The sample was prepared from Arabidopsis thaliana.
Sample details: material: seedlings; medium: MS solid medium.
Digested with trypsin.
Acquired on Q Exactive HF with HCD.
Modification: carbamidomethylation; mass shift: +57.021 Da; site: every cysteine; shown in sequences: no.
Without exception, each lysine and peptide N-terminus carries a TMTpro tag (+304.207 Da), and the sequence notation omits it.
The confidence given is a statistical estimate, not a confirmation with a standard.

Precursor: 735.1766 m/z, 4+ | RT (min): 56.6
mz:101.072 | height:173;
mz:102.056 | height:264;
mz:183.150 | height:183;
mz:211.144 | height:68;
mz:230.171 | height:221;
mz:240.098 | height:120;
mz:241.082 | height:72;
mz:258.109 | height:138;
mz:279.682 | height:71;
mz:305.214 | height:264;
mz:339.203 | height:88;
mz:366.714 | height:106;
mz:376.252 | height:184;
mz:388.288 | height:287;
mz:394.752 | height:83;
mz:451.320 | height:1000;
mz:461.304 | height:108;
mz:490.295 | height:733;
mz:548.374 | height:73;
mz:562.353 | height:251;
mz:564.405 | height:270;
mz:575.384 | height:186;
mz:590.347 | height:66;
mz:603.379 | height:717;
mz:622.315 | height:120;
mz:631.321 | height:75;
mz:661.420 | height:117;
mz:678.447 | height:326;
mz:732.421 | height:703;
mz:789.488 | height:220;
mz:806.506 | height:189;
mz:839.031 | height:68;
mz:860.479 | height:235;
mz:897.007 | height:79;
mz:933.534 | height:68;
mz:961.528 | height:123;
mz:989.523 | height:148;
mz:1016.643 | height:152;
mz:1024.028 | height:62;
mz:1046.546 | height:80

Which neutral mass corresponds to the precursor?
Computed: 2936.677 Da. Method: (m/z − 1.00728) × 4.

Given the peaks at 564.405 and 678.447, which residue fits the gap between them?
It works out to 114.042, which fits asparagine (N) (residue mass 114.043).

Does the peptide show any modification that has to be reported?
The answer is no.

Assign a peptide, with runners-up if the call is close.
ANIEQEGNTVKEPIQNIK
Confidence in the match: 99%

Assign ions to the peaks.
y1: 451.320
y2: 564.405
y3: 678.447
y4: 806.506
y6: 1016.643
y9(2+): 839.031
b1: 376.252
b2: 490.295
b3: 603.379
b4: 732.421
b5: 860.479
b6: 989.523
b7: 1046.546
b11(2+): 897.007
b12(2+): 961.528
y3-17: 661.420
a3: 575.384
int. PI-28: 183.150
int. PI: 211.144
int. EQ-18: 240.098
int. EQ: 258.109
int. PIQ: 339.203
int. KE: 562.353
immonium Q: 101.072
immonium E: 102.056
cleaved tag: 305.214

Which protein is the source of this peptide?
Lipoxygenase 2, chloroplastic (LOX2, P38418), residues 57 to 74.

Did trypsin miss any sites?
Cleavage did not occur after K11; the total is 1.